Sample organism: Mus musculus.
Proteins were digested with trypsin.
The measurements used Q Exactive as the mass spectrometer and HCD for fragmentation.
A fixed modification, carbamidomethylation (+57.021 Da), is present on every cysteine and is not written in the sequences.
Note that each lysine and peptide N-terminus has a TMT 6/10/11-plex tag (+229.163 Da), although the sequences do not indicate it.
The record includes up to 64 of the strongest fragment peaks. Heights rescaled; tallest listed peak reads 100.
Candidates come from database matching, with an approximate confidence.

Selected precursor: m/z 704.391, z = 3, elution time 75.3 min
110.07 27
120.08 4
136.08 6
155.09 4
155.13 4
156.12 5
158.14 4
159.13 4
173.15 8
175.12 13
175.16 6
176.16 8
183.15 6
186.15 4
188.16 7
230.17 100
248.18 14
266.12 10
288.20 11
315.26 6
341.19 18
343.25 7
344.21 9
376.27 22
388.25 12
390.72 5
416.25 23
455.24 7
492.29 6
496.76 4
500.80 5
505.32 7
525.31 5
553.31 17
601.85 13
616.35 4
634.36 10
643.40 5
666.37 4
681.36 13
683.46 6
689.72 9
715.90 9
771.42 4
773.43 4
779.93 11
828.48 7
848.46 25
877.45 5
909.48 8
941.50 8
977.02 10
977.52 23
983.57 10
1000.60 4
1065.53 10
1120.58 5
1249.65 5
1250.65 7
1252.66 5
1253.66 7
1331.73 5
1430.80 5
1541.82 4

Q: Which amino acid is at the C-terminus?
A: K, lysine.

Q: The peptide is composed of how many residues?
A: Peptide length = 13 residues.

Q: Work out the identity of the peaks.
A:
376.27  y1
505.32  y2
634.36  y3
1000.60  y6
500.80  y6++
601.85  y8++
1331.73  y9
666.37  y9++
1430.80  y10
715.90  y10++
779.93  y11++
848.46  y12++
416.25  b1
553.31  b2
681.36  b3
341.19  b3++
390.72  b4++
909.48  b5
455.24  b5++
616.35  y3-H2O
773.43  y4-NH3
983.57  y6-NH3
492.29  y6-NH3++
771.42  y11-NH3++
496.76  b6-H2O++
388.25  a1
525.31  a2
266.12  internal HQ
110.07  imm(H)
230.17  cleaved tag

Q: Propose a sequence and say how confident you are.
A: WHQVETTPLREEK
Confidence in the match: 99%
Competing matches: none

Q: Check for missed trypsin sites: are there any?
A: The missed-cleavage count is 1, with no cut after R10.

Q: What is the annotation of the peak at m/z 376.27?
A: The signal at m/z 376.27 is annotated y1: the last residue (K), charge 1+.

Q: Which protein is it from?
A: Myosin phosphatase Rho-interacting protein (Mprip, P97434), residues 639 to 651; the same sequence is also encoded elsewhere (other genes: 2).

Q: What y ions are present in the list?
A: y1, y2, y3, y6, y8, y9, y10, y11 and y12.